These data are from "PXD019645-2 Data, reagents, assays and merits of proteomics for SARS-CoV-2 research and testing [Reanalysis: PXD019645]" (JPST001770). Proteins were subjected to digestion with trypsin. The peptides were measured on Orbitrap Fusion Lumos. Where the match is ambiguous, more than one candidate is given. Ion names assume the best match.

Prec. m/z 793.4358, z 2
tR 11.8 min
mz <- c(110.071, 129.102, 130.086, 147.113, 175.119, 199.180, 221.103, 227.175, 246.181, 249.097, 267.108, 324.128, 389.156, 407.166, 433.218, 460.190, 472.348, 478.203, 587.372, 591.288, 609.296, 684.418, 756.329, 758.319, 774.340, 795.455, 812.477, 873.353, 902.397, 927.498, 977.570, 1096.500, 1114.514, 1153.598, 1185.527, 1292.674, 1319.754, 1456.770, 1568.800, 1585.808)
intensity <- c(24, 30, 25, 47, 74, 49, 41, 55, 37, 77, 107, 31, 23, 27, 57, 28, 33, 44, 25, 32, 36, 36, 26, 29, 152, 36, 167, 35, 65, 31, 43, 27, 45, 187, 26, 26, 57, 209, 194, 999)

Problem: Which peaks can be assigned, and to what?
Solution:
y1	147.113
y2	246.181
y4	472.348
y5	587.372
y8	977.570
y12	1319.754
b2	267.108
b3	324.128
b6	609.296
b10	1114.514
y1-H2O	129.102
y1-NH3	130.086
b2-H2O	249.097
b4-H2O	407.166
b5-H2O	478.203
b6-H2O	591.288
b10-H2O	1096.500
immonium H	110.071

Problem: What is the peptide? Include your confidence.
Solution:
- EHGTALYQVDLLVK | 99%